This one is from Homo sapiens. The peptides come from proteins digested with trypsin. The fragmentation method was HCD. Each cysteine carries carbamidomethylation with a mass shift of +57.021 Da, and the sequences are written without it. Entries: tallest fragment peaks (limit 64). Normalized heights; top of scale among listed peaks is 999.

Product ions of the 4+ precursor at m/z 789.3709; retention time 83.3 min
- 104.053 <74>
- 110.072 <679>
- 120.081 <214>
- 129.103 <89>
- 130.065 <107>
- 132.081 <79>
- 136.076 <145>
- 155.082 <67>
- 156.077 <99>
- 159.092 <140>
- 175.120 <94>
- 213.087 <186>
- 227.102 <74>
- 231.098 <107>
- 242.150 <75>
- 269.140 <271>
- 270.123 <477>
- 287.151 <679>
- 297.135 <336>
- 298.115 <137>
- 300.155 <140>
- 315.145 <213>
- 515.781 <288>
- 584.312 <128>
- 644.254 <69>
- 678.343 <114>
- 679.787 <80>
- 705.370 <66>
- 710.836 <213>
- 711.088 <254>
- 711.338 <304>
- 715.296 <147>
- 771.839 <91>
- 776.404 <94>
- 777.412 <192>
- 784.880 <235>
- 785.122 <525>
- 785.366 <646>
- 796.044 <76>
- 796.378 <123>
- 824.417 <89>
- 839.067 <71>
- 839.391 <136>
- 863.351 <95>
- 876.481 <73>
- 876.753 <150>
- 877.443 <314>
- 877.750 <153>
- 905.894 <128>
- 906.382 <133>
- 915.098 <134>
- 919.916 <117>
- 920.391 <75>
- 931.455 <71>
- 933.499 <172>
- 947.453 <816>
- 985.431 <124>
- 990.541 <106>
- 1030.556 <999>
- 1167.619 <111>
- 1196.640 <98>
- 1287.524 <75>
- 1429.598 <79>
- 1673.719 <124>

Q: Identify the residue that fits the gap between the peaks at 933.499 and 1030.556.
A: The interval measures 97.057 and matches proline (P), residue mass 97.053.

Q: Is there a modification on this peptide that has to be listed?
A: No, none to report.

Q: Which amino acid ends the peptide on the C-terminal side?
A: Arginine, symbol R.

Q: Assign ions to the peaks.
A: 175.12 y1 +R; 678.34 y5; 777.41 y6 +V; 876.48 y7 +V; 933.50 y8 +G; 1030.56 y9 +P; 515.78 y9^2; 1167.62 y10 +H; 584.31 y10^2; 796.04 y21^3; 839.07 y22^3 +E; 876.75 y23^3 +L; 915.10 y24^3 +D; 947.45 y25^3 +P; 710.84 y25^4; 315.15 b2 +QW; 1429.60 b11; 715.30 b11^2; 297.14 b2-H2O; 298.12 b2-NH3; 863.35 b15-H2O^2; 919.92 b16-H2O^2; 920.39 b16-NH3^2; 985.43 b17-H2O^2; 287.15 a2; 784.88 precursor-H2O^4; 785.12 precursor-NH3^4; 155.08 int(PG); 213.09 int(PD); 104.05 imm(M); 110.07 imm(H); 159.09 imm(W); 711.09 y25^4 M+1; 711.34 y25^4 M+2; 785.37 precursor-NH3^4 M+1; 796.38 y21^3 M+1

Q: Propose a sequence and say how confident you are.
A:
#1 QWPDLEERMDEGDAAIMHPGVVCIMVR - very high, 99%